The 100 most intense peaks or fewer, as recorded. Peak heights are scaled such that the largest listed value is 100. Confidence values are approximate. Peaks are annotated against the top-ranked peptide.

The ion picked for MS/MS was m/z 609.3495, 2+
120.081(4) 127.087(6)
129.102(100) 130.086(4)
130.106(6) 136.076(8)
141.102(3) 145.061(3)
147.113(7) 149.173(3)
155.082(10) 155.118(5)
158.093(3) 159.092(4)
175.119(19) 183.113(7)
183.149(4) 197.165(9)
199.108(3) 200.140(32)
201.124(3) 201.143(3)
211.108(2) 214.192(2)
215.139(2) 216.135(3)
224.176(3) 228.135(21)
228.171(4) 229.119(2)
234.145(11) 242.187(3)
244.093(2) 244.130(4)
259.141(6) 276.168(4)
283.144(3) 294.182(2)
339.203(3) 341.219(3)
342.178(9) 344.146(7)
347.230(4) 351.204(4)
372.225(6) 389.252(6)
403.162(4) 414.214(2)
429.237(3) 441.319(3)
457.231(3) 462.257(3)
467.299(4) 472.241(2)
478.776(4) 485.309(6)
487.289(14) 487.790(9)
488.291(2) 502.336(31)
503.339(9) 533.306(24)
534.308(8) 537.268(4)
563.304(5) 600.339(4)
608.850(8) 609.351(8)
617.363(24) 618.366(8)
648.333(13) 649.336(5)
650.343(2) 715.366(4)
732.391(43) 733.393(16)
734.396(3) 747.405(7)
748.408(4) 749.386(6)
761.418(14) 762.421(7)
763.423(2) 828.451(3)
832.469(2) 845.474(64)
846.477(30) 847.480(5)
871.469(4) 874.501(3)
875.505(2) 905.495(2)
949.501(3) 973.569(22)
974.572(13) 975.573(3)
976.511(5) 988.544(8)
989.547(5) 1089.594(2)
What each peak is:
* 147.113 = y1
* 234.145 = y2
* 347.230 = y3
* 462.257 = y4
* 563.304 = y5
* 749.386 = y6
* 976.511 = y8
* 1089.594 = y9
* 242.187 = b2
* 871.469 = b7
* 129.102 = y1-H2O
* 130.086 = y1-NH3
* 216.135 = y2-H2O
* 224.176 = b2-H2O
* 339.203 = b3-NH3
* 214.192 = a2
* 600.339 = precursor-H2O++
* 609.351 = precursor++
* 159.092 = imm W
* 130.106 = y1-H2O iso1
Best match: KINIWTDISK (confidence 0.90)
PTMs: none
Molecular formula: C56H92N14O16
Intensity explained: 22%
Backbone bonds with an ion: 8 of 9
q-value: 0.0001
Source protein: Putative zinc metalloprotease FN1322 (FN1322, P58819)
Location: 150-159
Probable second peptide in the scan: SGVKLDDILTR, charge 2, m/z 608.84; its peaks: b2 145.061, y1 175.119, b3 244.130, y2 276.168, b4 372.225, y3 389.252, b5 485.309, y4 502.336, y5 617.363, b7 715.366, y6 732.391, b8 828.451, y7 845.474, y8 973.569

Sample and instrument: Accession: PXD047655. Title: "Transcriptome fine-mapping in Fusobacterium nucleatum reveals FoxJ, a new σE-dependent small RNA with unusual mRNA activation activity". The sample is from Fusobacterium nucleatum subsp. nucleatum ATCC 23726. Experimental condition: strain: ATCC 23726; material: cells; genome: NZ_CP028109.1. Digest: trypsin. MS2 spectra: HCD, acquired on Orbitrap Fusion.